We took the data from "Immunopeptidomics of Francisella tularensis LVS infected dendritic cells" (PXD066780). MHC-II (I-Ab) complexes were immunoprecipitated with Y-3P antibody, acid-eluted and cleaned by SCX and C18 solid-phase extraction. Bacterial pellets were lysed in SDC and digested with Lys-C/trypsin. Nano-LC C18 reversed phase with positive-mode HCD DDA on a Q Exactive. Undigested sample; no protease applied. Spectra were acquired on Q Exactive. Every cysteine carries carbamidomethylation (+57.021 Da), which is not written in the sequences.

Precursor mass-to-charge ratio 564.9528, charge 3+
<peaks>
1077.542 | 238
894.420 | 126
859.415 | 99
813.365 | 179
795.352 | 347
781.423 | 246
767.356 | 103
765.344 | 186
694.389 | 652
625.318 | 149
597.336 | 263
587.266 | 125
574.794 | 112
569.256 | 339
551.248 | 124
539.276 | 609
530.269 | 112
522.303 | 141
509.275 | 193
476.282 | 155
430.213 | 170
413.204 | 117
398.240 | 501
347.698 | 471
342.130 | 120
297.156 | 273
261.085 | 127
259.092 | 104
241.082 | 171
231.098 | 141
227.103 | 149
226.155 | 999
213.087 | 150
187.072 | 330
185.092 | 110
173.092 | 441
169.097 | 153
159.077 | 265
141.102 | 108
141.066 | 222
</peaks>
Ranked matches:
  EEEKAPEVSPAQPKPG	99%
Formula: C73H117N19O27
Theoretical neutral mass: 1691.8366 Da
Mass error: -0.0 ppm
Intensity explained: 66%
Bond coverage: 8 of 15
Protein match: Protein PRRC2C (Prrc2c, Q3TLH4)
Position in protein: 94-109
Protein's organism: Mus musculus
Observed mass: 1691.837 Da
Order not fixed by the main ion series: E3-A5, P6-E7, A11-Q12, P13-K14, P15-G16
Interpreted peaks:
141.102 → int. AP-CO
169.097 → int. AP
173.092 → y2
185.092 → int. SP
226.155 → int. PK
227.103 → int. PE
231.098 → a2
241.082 → b2-H2O
259.092 → b2
297.156 → int. PAQ
347.698 → y7++
398.240 → y4
413.204 → int. PEVS
509.275 → y5-NH3
522.303 → int. PAQPK
569.256 → b5-H2O
587.266 → b5
597.336 → y6
694.389 → y7
781.423 → y8
795.352 → b7-H2O
813.365 → b7
894.420 → b8-H2O